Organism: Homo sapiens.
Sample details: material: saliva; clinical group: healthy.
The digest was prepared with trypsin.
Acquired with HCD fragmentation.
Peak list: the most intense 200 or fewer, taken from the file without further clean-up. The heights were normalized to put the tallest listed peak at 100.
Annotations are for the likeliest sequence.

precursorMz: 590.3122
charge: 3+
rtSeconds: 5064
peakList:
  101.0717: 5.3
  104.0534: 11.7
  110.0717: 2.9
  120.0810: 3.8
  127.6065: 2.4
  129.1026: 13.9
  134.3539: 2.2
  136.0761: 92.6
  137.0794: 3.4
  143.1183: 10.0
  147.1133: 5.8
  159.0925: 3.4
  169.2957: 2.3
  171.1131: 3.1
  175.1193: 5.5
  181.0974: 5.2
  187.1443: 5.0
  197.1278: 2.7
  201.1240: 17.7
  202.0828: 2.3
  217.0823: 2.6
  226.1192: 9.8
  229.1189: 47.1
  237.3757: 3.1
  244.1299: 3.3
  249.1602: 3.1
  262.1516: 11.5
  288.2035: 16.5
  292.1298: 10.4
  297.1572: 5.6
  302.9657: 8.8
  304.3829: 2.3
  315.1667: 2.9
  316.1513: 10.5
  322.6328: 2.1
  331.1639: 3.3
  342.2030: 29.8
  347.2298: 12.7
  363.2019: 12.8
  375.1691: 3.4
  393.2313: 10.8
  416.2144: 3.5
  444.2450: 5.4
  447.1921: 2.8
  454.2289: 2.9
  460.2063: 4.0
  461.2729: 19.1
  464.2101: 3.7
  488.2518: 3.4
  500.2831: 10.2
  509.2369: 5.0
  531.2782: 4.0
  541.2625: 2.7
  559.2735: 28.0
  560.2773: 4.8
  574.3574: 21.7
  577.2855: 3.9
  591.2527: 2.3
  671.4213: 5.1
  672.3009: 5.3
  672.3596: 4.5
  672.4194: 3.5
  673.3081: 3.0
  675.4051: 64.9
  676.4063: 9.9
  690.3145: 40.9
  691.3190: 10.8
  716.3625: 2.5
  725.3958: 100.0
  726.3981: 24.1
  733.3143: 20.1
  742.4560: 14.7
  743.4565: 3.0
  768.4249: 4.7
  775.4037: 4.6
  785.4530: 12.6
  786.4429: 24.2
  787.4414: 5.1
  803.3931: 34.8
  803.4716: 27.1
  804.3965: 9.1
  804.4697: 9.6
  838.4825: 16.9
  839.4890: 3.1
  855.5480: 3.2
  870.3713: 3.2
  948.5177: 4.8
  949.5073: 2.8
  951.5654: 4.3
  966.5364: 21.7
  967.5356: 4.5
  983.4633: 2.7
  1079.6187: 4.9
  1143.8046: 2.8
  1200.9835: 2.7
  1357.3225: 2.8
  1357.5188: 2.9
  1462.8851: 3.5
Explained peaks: 147.1133 is y1 +K | 347.2298 is y3 +SL | 461.2729 is y4 +N | 574.3574 is y5 +I | 675.4051 is y6 +T | 803.4716 is y7 +Q | 966.5364 is y8 +Y | 1079.6187 is y9 +L | 244.1299 is b2 +DK | 331.1639 is b3 +S | 460.2063 is b4 +E | 559.2735 is b5 +V | 690.3145 is b6 +M | 803.3931 is b7 +L | 129.1026 is y1-H2O | 444.2450 is y4-NH3 | 785.4530 is y7-H2O | 786.4429 is y7-NH3 | 393.2313 is y7-H2O++ | 948.5177 is y8-H2O | 949.5073 is y8-NH3 | 226.1192 is b2-H2O | 541.2625 is b5-H2O | 672.3009 is b6-H2O | 531.2782 is a5 | 775.4037 is a7 | 201.1240 is internal SL | 202.0828 is internal NS | 217.0823 is internal SE | 229.1189 is internal EV | 292.1298 is internal YQ | 297.1572 is internal INS-H2O | 315.1667 is internal INS | 316.1513 is internal SEV | 416.2144 is internal TINS | 447.1921 is internal SEVM | 101.0717 is imm(Q) | 104.0534 is imm(M) | 136.0761 is imm(Y) | 137.0794 is imm(Y) isotope | 560.2773 is b5 isotope | 673.3081 is b6-H2O isotope | 676.4063 is y6 isotope | 691.3190 is b6 isotope | 787.4414 is y7-NH3 isotope | 804.3965 is b7 isotope | 804.4697 is y7 isotope | 967.5356 is y8 isotope
ID: DKSEVMLYQTINSLK (99%)
Intensity explained: 62%
Bond coverage: 12 of 14
Protein match: Chitinase-3-like protein 2 (CHI3L2, Q15782)
Species: Homo sapiens
Measured neutral mass: 1767.915 Da